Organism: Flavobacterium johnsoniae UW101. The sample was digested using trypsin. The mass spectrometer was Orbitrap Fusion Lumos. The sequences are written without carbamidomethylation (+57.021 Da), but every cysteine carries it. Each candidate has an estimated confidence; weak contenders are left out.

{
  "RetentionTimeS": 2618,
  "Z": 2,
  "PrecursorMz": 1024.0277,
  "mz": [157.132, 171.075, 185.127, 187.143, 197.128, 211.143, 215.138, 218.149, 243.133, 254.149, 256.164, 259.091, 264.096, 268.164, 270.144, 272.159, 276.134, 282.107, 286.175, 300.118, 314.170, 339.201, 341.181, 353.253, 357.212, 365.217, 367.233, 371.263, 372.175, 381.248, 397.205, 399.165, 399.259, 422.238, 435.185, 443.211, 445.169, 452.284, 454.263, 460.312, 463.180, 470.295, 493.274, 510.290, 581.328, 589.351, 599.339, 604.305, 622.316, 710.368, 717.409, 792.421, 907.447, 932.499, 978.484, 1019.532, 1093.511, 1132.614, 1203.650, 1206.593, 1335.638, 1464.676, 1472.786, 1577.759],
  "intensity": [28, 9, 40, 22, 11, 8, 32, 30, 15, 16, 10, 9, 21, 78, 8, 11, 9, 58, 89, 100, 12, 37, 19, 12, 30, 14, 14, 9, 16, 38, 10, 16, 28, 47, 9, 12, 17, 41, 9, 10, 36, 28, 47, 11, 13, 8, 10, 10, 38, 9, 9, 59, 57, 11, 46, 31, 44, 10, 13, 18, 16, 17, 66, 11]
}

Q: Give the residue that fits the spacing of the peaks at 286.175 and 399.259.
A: Gap 113.084: leucine or isoleucine (L/I), residue mass 113.084.

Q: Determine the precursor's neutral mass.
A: By the relation M = (m/z − 1.00728) × 2, M is 2046.041 Da.

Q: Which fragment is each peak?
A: 218.149 -> y2 +AK | 365.217 -> y3 +F | 422.238 -> y4 +G | 493.274 -> y5 +A | 622.316 -> y6 +E | 792.421 -> y8 +GI | 907.447 -> y9 +N[Deamidated] | 978.484 -> y10 +A | 1093.511 -> y11 +D | 1206.593 -> y12 +I | 1335.638 -> y13 +E | 1464.676 -> y14 +E | 1577.759 -> y15 +L | 185.127 -> b2 +AI | 286.175 -> b3 +T | 399.259 -> b4 +I | 470.295 -> b5 +A | 604.305 -> y6-H2O | 268.164 -> b3-H2O | 381.248 -> b4-H2O | 452.284 -> b5-H2O | 157.132 -> a2 | 371.263 -> a4 | 187.143 -> internal IT-CO | 197.128 -> internal IT-H2O | 215.138 -> internal IT | 243.133 -> internal LE | 259.091 -> internal EE | 276.134 -> internal AGF | 314.170 -> internal ALE | 372.175 -> internal LEE | 443.211 -> internal ALEE

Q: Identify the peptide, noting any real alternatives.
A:
  AITIALEEIDAN[Deamidated]GIEAGFAK (confidence 99%)

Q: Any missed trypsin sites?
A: None were missed.

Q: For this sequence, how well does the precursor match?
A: Expected m/z 1024.0333; deviation -5.5 ppm.

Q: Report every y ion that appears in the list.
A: y2, y3, y4, y5, y6, y8, y9, y10, y11, y12, y13, y14 and y15.

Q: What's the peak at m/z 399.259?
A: The peak at m/z 399.259 comes from b4, that is, the first 4 residues (AITI), charge 1+.